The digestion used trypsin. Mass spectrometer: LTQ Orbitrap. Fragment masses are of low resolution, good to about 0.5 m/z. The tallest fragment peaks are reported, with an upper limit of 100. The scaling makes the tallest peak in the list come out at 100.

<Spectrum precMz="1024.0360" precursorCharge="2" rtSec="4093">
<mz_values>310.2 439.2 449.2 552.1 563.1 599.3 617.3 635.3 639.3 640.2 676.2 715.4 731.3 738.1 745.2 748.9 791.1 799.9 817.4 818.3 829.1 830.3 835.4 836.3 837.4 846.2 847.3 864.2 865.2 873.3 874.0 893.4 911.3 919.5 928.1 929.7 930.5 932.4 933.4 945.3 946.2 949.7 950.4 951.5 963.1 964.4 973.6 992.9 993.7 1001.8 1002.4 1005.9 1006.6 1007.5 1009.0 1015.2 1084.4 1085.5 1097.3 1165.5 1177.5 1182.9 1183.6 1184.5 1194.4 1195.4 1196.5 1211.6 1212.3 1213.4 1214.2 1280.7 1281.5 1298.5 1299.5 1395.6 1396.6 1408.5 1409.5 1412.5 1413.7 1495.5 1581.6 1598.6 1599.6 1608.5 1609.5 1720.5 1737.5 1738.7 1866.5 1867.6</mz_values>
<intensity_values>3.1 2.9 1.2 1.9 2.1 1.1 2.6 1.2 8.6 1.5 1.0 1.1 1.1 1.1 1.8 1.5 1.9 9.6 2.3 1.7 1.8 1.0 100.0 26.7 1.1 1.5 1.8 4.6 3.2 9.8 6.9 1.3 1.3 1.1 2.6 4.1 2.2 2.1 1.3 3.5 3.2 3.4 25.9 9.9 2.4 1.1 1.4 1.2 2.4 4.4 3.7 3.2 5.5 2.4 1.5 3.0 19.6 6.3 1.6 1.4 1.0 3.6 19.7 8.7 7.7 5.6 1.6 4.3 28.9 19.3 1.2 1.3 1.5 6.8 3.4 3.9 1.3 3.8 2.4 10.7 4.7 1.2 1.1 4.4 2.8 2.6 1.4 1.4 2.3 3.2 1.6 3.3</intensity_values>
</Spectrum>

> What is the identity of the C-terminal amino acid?
Arginine, written R.

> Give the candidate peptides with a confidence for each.
  TSIFWNDVK[Label:13C(6)]DPVSIEER[Label:13C(6)]: very high

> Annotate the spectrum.
  310.2 y2
  439.2 y3
  617.3 b5-H2O
  639.3 y5
  640.2 y5 isotope
  799.9 y13^2+
  817.4 y7-H2O
  835.4 y7
  836.3 y7 isotope
  864.2 b7
  865.2 b7 isotope
  873.3 y14^2+
  929.7 y15^2+
  932.4 y8-H2O
  933.4 y8-H2O isotope
  945.3 b8-H2O
  950.4 y8
  951.5 y8 isotope
  1084.4 y9
  1085.5 y9 isotope
  1183.6 y10
  1184.5 y10 isotope
  1194.4 b10-H2O
  1212.3 b10
  1213.4 b10 isotope
  1298.5 y11
  1299.5 y11 isotope
  1395.6 y12-NH3
  1396.6 y12-NH3 isotope
  1408.5 b12
  1409.5 b12 isotope
  1412.5 y12
  1413.7 y12 isotope
  1598.6 y13
  1599.6 y13 isotope
  1608.5 b14
  1609.5 b14 isotope